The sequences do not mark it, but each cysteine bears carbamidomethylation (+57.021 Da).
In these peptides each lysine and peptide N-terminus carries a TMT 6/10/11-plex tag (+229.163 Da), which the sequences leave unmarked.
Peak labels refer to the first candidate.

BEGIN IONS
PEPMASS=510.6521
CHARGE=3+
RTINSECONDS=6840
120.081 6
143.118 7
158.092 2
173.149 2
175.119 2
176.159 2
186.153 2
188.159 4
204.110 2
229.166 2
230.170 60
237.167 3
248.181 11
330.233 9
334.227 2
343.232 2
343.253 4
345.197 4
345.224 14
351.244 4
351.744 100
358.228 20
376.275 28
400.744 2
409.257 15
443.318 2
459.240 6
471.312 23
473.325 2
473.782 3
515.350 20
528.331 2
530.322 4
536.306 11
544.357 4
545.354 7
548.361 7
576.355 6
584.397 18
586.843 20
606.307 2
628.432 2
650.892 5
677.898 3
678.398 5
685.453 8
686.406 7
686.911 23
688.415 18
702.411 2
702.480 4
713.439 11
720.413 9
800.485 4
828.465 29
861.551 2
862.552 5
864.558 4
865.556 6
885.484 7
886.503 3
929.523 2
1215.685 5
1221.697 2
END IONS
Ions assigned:
230.170 cleaved tag
330.233 a(1)
343.232 y(4)-NH3^2
351.744 y(4)^2
358.228 b(1)
376.275 y(1)
400.744 y(5)-NH3^2
409.257 y(5)^2
443.318 a(2)
471.312 b(2)
473.782 y(6)^2
515.350 y(2)-NH3
530.322 y(7)^2
584.397 b(3)
628.432 y(3)-NH3
685.453 y(4)-NH3
702.480 y(4)
713.439 b(4)
800.485 y(5)-NH3
828.465 b(5)
885.484 b(6)
929.523 y(6)-NH3
Putative peptide: QLLEDGIRK
Confidence in the match: high, 99%
Could also be: none
Theoretical neutral mass: 1528.9343 Da; Precursor mass error: +0.1 ppm; Intensity explained: 61%; Backbone bonds with an ion: 7 of 8; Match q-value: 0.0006; From protein: WASH complex subunit 5 (WASHC5, Q12768); Location: 704-712; Organism: Homo sapiens; Order not shown by the fragments: I7-R8

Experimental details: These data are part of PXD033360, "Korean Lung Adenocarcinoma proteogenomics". Sample organism: Homo sapiens. The digestion used trypsin. MS/MS on Q Exactive, fragmentation by HCD.